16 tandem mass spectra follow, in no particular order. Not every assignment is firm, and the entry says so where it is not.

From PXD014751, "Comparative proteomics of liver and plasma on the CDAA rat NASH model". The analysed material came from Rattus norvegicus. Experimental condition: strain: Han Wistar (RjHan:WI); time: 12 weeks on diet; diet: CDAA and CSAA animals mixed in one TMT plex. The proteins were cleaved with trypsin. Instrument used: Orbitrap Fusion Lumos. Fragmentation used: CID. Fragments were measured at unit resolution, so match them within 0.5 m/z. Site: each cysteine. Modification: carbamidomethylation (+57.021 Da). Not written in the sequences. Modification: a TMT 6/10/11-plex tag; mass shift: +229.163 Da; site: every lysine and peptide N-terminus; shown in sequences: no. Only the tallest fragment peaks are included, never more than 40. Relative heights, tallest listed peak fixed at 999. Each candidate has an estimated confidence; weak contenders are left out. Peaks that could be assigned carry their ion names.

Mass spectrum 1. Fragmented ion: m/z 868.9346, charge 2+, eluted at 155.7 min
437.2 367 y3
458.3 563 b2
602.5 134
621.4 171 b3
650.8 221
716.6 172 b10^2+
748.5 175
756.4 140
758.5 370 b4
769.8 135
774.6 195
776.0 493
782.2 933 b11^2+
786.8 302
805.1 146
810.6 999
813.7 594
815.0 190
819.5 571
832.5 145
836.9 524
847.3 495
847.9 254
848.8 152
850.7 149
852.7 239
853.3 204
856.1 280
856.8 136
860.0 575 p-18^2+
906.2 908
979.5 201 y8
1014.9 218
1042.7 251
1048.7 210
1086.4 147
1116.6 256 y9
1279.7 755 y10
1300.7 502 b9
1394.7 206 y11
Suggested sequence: LDYHISVQDMMR (high)
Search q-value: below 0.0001; Protein: ATP synthase peripheral stalk subunit b, mitochondrial (Atp5pb, P19511); Order not shown by the fragments: I5-D9

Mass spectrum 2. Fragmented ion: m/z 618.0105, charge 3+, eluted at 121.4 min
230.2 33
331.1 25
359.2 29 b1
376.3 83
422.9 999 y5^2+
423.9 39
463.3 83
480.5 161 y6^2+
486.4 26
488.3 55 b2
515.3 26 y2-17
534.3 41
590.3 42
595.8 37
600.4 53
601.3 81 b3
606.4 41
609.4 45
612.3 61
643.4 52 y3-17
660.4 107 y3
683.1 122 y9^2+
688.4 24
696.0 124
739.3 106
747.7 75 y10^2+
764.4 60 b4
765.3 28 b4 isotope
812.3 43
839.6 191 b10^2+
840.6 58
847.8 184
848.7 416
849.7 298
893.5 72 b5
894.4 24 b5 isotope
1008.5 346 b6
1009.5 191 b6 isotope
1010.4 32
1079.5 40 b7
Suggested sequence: EELYEDAIQKR (high)
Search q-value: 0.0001; Protein: Peroxisomal acyl-coenzyme A oxidase 2 (Acox2, P97562); Order not shown by the fragments: Q9-K10

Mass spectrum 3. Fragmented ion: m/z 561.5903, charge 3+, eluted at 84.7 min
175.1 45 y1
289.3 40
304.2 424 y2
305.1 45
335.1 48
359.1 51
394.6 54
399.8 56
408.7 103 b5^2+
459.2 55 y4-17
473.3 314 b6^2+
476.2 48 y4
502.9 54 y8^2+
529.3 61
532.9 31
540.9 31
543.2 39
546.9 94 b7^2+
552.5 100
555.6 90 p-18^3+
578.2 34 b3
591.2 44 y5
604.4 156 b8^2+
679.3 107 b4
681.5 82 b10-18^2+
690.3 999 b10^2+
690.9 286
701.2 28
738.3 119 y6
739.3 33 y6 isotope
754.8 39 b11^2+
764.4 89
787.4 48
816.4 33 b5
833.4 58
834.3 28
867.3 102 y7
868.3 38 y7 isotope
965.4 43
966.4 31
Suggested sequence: GQYTHEFDGDER (high)
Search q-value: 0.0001; Order not shown by the fragments: G1-Y3, G9-D10

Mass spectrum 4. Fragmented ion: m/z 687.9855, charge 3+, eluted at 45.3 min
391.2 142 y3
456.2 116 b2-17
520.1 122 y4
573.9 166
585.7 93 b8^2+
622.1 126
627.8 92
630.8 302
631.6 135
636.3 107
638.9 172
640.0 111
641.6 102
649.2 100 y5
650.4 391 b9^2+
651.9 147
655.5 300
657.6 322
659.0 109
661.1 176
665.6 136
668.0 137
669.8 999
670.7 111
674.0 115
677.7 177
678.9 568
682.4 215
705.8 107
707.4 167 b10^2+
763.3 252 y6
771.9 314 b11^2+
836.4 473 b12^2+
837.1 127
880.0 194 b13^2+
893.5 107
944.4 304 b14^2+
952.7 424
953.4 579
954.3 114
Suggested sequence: SRPPQSCQENEESER (high)
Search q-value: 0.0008; Protein: Phospholipid phosphatase 2 (Plpp2, Q8K593); Order not shown by the fragments: S1-Q8

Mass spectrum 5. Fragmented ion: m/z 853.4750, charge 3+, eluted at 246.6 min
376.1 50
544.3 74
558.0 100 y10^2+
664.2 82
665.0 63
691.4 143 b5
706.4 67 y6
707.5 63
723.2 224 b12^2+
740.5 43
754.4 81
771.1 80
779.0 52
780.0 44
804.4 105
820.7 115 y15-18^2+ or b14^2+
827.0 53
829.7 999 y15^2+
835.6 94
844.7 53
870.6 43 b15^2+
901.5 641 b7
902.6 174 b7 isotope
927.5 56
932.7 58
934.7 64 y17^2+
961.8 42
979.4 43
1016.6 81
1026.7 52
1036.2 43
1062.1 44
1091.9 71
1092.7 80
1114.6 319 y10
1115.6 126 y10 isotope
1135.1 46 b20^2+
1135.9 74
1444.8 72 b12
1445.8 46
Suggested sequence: FSGGLPLPPSYVPVVLSELSDR (low)

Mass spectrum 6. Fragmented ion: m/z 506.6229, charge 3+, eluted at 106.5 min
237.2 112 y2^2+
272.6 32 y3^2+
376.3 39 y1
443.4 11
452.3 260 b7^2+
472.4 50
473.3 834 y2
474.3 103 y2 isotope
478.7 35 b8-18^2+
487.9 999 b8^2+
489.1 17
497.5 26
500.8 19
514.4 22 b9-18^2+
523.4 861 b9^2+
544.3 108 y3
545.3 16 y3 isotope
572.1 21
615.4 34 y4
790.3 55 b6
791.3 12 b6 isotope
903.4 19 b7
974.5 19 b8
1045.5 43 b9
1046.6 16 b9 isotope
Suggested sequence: AGSDTELAAPK (high)
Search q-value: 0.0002; Protein: Fatty acid synthase (Fasn, P12785); Order not shown by the fragments: A1-E6

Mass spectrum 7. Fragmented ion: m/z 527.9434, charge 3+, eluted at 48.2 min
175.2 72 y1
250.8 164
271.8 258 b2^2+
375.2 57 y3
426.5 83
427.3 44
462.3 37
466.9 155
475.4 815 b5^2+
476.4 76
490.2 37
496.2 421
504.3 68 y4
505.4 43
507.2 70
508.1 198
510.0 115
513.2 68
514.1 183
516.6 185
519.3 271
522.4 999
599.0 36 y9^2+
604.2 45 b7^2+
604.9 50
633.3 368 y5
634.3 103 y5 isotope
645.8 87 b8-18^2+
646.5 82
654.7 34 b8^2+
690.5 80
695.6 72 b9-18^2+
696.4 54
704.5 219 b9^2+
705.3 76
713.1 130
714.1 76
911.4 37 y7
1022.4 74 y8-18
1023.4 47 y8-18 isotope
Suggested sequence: RREYDEETVR (high)
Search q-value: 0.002; Protein: NAD kinase 2, mitochondrial (Nadk2, Q1HCL7); Order not shown by the fragments: Y4-D5

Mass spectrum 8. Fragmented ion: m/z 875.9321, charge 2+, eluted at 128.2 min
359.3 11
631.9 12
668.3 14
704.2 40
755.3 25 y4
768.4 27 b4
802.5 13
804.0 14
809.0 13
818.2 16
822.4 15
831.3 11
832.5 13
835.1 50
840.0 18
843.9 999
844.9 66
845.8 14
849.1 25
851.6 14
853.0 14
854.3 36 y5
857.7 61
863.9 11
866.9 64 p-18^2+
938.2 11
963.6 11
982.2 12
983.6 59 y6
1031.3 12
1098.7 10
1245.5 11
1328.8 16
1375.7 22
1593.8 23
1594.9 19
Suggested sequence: EM[+15.9949]FDEVSYEK (fairly high)
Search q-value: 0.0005; Protein: Endoplasmic reticulum aminopeptidase 1 (Erap1, Q9JJ22); Order not shown by the fragments: E1-D4, S7-K10

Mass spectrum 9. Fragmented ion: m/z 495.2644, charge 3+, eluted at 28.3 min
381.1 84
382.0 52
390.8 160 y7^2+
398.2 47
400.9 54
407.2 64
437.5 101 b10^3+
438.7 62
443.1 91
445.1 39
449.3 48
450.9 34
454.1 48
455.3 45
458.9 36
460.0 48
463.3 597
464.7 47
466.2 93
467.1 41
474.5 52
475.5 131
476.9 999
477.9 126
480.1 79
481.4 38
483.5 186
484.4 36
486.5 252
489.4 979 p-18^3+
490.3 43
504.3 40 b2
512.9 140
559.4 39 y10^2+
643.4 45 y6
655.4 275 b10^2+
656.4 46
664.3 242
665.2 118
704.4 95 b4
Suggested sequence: HHAEHSAGRPR (high)
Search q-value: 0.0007; Protein: Fibronectin (Fn1, P04937); Order not shown by the fragments: A3-E4, S6-P10

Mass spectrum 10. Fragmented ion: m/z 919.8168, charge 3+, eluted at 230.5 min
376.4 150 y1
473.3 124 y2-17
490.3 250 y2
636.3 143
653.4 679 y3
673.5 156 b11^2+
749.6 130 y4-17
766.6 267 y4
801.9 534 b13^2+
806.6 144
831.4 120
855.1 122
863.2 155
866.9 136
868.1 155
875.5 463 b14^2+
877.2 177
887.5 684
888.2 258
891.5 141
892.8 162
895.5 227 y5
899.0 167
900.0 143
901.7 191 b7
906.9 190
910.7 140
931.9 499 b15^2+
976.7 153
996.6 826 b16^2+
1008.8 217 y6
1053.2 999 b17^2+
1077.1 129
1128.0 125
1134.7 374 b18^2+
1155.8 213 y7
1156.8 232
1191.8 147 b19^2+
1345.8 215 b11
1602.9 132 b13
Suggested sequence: APVIM[+15.9949]GSTEDVQEFLEIYNK (fairly high)
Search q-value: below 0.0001; Protein: Fructose-1,6-bisphosphatase 1 (Fbp1, P19112); Order not shown by the fragments: A1-S7, T8-V11, Q12-E13

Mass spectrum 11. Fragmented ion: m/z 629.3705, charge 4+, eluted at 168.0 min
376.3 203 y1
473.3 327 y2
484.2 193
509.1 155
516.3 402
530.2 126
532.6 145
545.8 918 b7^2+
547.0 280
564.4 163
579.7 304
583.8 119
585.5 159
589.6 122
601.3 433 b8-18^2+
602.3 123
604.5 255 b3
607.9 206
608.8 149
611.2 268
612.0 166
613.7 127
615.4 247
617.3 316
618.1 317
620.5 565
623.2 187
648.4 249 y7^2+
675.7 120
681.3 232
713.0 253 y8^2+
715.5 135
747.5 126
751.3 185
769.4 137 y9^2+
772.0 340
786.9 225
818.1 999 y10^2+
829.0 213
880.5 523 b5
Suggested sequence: IFNFEPLESQIKHPK (high)
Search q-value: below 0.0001; Protein: Ubiquitin-like modifier activating enzyme 6 (Uba6, A0ABK0LTY5); Order not shown by the fragments: I1-N3, F4-E5, S9-H13

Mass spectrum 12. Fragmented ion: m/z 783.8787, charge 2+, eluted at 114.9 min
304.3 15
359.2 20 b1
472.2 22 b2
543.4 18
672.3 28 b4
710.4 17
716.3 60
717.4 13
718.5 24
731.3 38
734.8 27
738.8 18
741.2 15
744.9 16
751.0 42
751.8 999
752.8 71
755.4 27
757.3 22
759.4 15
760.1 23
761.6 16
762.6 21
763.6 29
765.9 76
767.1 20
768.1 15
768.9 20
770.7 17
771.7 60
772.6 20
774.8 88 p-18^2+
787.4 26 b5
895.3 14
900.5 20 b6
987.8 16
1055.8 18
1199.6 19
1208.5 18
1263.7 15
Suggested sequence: ELAEDIM[+15.9949]SEER (fairly high)
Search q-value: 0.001; Protein: Tetratricopeptide repeat protein 19, mitochondrial (Ttc19, D4A6D7); Order not shown by the fragments: A3-E4, M7-R11

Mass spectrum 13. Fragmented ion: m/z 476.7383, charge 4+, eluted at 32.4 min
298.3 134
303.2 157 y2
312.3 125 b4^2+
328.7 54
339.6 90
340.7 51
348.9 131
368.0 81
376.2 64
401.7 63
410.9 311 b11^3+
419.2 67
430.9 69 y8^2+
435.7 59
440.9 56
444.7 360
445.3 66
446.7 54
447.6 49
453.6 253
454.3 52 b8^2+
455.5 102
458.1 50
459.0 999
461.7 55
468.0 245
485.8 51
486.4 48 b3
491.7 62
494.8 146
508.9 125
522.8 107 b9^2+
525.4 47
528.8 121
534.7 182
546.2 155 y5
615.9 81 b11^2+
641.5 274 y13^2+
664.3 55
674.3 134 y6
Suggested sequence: GQAHGAVGHGEQGGEQR (high)
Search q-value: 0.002; Protein: N-terminal amino-acid N(alpha)-acetyltransferase NatA (Naa10, A0A8I6A9B2); Order not shown by the fragments: G1-A3, G5-G8, G10-E11, G13-E15, Q16-R17

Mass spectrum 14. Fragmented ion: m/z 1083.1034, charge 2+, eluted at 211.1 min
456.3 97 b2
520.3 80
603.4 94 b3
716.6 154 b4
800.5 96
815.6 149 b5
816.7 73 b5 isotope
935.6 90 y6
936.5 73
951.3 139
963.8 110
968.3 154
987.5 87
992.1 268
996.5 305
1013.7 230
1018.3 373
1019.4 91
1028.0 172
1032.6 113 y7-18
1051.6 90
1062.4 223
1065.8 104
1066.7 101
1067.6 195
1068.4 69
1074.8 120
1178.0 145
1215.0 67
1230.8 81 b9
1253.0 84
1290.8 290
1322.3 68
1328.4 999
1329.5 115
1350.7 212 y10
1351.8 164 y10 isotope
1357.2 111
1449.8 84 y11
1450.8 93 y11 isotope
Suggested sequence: ILFIVGENDQCLASK (fairly high)
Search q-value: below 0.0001; Order not shown by the fragments: I1-L2, G6-D9, Q10-K15

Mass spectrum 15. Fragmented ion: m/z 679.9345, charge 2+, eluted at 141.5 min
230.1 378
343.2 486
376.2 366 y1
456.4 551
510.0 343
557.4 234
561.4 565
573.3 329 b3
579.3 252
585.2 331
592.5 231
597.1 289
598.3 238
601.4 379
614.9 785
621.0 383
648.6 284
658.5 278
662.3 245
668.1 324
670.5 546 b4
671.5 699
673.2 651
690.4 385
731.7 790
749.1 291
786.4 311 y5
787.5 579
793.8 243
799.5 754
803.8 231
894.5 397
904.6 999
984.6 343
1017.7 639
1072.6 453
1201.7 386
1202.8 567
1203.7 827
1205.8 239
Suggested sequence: ETLPTVLK (fairly high)
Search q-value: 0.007; Order not shown by the fragments: E1-L3, T5-L7

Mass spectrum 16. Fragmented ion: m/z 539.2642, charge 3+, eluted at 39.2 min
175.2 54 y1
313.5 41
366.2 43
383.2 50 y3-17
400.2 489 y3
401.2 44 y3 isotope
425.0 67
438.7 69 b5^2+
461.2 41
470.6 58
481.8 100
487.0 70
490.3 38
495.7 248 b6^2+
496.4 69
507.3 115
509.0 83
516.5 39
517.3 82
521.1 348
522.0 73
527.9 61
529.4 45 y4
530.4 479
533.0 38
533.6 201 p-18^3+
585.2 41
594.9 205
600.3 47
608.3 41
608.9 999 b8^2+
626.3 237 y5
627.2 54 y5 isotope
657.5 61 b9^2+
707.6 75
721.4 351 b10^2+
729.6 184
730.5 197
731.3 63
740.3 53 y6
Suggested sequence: SRECNNPEPQR (high)
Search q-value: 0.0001; Protein: Complement component C6 (C6, Q811M5); Order not shown by the fragments: S1-N5